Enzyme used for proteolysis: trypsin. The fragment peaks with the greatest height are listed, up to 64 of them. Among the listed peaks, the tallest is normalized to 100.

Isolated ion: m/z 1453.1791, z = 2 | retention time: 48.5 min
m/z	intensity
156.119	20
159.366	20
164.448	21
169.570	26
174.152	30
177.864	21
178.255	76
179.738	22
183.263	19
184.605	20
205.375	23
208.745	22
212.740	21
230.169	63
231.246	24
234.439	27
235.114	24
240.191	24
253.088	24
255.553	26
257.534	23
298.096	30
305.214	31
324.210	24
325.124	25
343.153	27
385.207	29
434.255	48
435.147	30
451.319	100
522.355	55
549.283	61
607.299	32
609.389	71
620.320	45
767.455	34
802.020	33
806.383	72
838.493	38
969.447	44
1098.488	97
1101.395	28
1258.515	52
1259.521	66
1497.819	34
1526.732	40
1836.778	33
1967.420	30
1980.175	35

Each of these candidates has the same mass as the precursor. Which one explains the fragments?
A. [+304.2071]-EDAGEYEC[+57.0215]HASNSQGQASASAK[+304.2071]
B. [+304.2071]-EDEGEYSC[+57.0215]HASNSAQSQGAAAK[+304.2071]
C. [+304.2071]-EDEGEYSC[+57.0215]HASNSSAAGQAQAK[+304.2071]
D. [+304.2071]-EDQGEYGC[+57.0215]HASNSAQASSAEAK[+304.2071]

Chosen: A ([+304.2071]-EDAGEYEC[+57.0215]HASNSQGQASASAK[+304.2071]). b and y ions that find a matching peak: 12 for A, 4 for B, 4 for C and 4 for D.

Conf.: 0.99
Peak identities: [(305.214, "whole tag"), (434.255, "b1"), (451.319, "y1"), (522.355, "y2"), (549.283, "b2"), (609.389, "y3"), (620.320, "b3"), (767.455, "y5"), (806.383, "b5"), (838.493, "y6"), (969.447, "b6"), (1098.488, "b7"), (1258.515, "b8"), (1259.521, "b8 isotope")]